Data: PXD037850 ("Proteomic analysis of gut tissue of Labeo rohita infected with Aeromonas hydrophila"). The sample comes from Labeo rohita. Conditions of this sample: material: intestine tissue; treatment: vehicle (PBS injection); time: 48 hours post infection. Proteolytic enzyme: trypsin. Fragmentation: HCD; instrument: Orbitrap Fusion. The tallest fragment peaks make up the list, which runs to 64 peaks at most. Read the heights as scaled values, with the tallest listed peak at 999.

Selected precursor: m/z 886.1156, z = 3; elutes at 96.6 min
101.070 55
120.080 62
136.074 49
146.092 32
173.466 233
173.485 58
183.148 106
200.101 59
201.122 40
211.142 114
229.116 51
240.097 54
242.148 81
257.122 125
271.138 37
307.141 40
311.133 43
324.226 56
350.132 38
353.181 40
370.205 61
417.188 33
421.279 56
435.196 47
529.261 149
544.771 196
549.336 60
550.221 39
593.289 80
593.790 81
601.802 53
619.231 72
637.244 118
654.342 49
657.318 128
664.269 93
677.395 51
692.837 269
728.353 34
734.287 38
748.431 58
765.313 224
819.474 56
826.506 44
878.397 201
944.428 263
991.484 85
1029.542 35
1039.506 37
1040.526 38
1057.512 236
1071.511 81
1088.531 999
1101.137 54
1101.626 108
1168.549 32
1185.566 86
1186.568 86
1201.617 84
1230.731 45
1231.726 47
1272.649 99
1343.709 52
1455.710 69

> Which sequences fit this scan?
YN[Deamidated]AADTPPLLQQAALPLLTNDQC[Carbamidomethyl]K (highly likely)

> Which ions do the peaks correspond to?
  101.070 Q immonium
  136.074 Y immonium
  183.148 int(PL-CO)
  200.101 int(QA)
  211.142 int(PL)
  242.148 int(LQ)
  257.122 int(QQ)
  271.138 int(QAA)
  307.141 y2
  324.226 int(PLL)
  350.132 b3
  370.205 int(LQQ)
  417.188 y3-H2O
  421.279 int(PPLL)
  435.196 y3
  544.771 y9++
  549.336 int(PPLLQ)
  550.221 y4
  619.231 b6-H2O
  637.244 b6
  654.342 int(PLLTND)
  664.269 y5
  677.395 int(PPLLQQ)
  734.287 b7
  765.313 y6
  878.397 y7
  944.428 b9
  991.484 y8
  1039.506 b10-H2O
  1057.512 b10
  1071.511 y9-NH3
  1088.531 y9
  1168.549 b11-NH3
  1185.566 b11
  1186.568 b11 iso1
  1201.617 y10
  1272.649 y11
  1455.710 b14